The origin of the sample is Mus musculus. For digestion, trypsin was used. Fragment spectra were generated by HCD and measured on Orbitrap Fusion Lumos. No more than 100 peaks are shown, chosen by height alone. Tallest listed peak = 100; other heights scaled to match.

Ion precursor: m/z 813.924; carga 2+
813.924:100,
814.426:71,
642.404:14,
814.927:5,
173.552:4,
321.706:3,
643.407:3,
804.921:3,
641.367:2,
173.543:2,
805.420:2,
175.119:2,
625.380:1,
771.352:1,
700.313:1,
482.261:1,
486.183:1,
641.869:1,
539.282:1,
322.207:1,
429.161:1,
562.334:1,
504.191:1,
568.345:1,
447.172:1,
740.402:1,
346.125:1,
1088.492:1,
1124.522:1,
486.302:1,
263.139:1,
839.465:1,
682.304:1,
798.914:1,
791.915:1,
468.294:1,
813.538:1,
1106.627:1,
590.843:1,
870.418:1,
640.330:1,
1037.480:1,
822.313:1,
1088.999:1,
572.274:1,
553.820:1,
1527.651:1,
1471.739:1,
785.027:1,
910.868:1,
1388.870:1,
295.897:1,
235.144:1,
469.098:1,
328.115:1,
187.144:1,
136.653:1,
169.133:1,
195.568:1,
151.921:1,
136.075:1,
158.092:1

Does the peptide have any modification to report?
Yes, this peptide has acetylation on the N-terminus.

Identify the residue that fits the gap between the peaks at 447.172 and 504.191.
The step is 57.019; glycine (G) has residue mass 57.021 and matches it.

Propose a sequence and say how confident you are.
(ac)-SSETGPVAVDPTLRR (0.99)

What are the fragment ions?
p++ = 813.924, p++ M+1 = 814.426, y5 = 642.404, p++ M+2 = 814.927, y5 M+1 = 643.407, p-H2O++ = 804.921, y12++ = 641.367, p-H2O++ M+1 = 805.420, y1 = 175.119, y5-NH3 = 625.380, b8 = 771.352, b7 = 700.313, int(PVAVD) = 482.261, b5-H2O = 486.183, y12++ M+1 = 641.869, b4-H2O = 429.161, y10++ = 562.334, b5 = 504.191, b4 = 447.172, y6-NH3 = 740.402, b3 = 346.125, b7-H2O = 682.304, int(PTLR) = 468.294, y10-NH3 = 1106.627, y11++ = 590.843, b9 = 870.418, y10-NH3++ = 553.820, b3-H2O = 328.115, y1-NH3 = 158.092

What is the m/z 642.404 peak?
You are looking at y5 at m/z 642.404, which corresponds to the last 5 residues (PTLRR), charge 1+.

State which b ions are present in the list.
b3, b4, b5, b7, b8 and b9.

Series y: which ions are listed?
y1, y5, y10, y11 and y12.